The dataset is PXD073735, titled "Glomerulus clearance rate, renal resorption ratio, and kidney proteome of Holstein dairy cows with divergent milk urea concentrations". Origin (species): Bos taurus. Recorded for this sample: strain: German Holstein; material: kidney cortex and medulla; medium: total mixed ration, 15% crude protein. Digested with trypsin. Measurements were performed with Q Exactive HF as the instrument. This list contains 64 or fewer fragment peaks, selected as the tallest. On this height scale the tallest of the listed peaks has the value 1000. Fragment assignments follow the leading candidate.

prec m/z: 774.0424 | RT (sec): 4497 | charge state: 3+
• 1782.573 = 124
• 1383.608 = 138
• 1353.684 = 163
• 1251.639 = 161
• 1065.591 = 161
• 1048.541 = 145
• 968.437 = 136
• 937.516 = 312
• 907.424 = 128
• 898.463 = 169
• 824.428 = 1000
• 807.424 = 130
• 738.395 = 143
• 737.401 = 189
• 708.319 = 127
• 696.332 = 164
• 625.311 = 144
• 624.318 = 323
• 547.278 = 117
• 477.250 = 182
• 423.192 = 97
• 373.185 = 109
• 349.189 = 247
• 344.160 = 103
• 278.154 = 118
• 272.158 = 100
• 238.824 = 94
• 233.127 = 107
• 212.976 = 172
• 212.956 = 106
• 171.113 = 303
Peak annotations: b2 171.113; b3 272.158; y2 278.154; y3 349.189; y4 477.250; y5 624.318; b7 708.319; y6 737.401; y7 824.428; y8 937.516; b9 968.437; y9-NH3 1048.541; y11 1251.639; b13 1383.608
Leading candidate: AVTGYTDPYTGEQISLFQAMK
Confidence: 0.99
PTMs: none
Formula: C104H158N24O34S
Mass error: -1.7 ppm
Matched intensity: 61%
Backbone bonds with an ion: 12 of 20
Protein: Epiplakin 1 (EPPK1, A0A3Q1LMV9)
Location: 1647-1667
Neutral mass: 2319.105 Da
Order not shown by the fragments: A1-V2, G4-D7, P8-Y9, G11-Q13, M20-K21